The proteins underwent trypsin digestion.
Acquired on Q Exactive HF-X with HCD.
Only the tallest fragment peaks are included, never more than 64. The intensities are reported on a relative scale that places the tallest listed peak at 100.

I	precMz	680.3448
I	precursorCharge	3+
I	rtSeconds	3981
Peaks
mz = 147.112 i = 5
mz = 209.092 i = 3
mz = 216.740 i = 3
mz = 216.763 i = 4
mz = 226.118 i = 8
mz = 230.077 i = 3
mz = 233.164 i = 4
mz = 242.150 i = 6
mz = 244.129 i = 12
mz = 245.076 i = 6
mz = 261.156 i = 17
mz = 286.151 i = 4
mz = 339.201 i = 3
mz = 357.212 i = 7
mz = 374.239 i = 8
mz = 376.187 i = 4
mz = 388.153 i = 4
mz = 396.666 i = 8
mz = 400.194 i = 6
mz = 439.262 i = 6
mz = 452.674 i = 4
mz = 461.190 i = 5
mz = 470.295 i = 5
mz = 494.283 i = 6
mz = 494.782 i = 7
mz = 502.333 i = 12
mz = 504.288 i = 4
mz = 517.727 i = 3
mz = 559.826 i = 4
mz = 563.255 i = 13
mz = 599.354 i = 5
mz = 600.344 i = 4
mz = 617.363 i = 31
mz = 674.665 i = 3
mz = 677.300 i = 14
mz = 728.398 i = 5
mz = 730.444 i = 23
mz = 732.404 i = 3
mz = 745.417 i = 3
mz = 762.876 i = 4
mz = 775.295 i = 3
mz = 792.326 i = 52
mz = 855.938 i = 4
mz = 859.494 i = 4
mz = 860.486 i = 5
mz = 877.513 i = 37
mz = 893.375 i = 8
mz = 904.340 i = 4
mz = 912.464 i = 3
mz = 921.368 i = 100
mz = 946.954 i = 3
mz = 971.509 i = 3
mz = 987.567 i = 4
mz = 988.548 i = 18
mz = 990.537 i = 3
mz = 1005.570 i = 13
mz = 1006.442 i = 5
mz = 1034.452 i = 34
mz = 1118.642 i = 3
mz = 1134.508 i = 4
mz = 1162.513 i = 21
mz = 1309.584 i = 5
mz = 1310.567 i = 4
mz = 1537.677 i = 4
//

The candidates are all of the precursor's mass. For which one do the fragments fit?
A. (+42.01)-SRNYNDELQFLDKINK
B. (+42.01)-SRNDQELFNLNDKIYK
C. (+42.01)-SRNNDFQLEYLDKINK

A, sequence (+42.01)-SRNYNDELQFLDKINK.

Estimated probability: 0.99
Identified fragments: {"147.112": "y1", "261.156": "y2", "374.239": "y3", "502.333": "y4", "617.363": "y5", "730.444": "y6", "877.513": "y7", "439.262": "y7^2", "1005.570": "y8", "1118.642": "y9", "559.826": "y9^2", "286.151": "b2", "400.194": "b3", "563.255": "b4", "677.300": "b5", "792.326": "b6", "396.666": "b6^2", "921.368": "b7", "461.190": "b7^2", "1034.452": "b8", "517.727": "b8^2", "1162.513": "b9", "1309.584": "b10", "1537.677": "b12", "946.954": "b15^2", "244.129": "y2-NH3", "357.212": "y3-NH3", "599.354": "y5-H2O", "859.494": "y7-H2O", "860.486": "y7-NH3", "987.567": "y8-H2O", "988.548": "y8-NH3", "494.283": "y8-H2O^2", "494.782": "y8-NH3^2", "775.295": "b6-NH3", "388.153": "b6-NH3^2", "904.340": "b7-NH3", "452.674": "b7-NH3^2", "893.375": "a7", "1134.508": "a9", "674.665": "precursor-NH3^3", "230.077": "int. ND", "242.150": "int. LQ", "245.076": "int. DE", "376.187": "int. FLD", "470.295": "int. LDKI"}